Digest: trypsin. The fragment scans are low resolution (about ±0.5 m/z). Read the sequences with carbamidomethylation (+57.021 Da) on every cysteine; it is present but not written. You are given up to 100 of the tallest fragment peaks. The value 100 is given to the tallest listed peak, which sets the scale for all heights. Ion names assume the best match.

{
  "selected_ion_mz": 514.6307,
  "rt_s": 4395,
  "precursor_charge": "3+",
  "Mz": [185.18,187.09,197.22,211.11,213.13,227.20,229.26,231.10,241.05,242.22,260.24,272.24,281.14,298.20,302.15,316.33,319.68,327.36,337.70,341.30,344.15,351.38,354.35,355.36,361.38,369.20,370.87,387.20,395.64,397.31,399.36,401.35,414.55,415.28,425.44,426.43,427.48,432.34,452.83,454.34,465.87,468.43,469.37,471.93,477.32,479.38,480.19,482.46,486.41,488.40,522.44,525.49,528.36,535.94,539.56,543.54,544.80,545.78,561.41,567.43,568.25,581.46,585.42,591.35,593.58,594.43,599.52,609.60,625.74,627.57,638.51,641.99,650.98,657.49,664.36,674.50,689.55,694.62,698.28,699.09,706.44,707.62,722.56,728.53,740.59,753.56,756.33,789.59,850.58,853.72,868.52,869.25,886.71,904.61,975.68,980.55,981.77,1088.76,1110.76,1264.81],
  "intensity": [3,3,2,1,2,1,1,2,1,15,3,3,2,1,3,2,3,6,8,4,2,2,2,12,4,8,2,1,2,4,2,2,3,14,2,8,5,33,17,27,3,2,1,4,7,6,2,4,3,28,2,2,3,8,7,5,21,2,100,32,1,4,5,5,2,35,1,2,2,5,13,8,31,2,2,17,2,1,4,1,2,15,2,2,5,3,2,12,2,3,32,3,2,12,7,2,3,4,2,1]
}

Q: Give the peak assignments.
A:
ion	m/z
y2	260.24
y3	361.38
y4	432.34
y5	561.41
y6	674.50
y7	789.59
y8	904.61
y8++	452.83
y9	975.68
y9++	488.40
y10	1088.76
y10++	544.80
y11++	594.43
y12++	650.98
y13++	707.62
b3	242.22
b4	355.36
b5	454.34
b6	567.43
b7	638.51
b8	753.56
b9	868.52
b10	981.77
b11	1110.76
b12++	591.35
y4-NH3	415.28
y6-NH3	657.49
a4	327.36
b6 M+1	568.25

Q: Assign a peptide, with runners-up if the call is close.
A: GAIIVLADDIEATLK
Reliability: 99%

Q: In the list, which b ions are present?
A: b3, b4, b5, b6, b7, b8, b9, b10, b11 and b12.

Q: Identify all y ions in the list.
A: y2, y3, y4, y5, y6, y7, y8, y9, y10, y11, y12 and y13.

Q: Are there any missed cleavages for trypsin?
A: None.

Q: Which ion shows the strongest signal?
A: Identity of m/z 561.41: y5 - the last 5 residues (EATLK), charge 1+.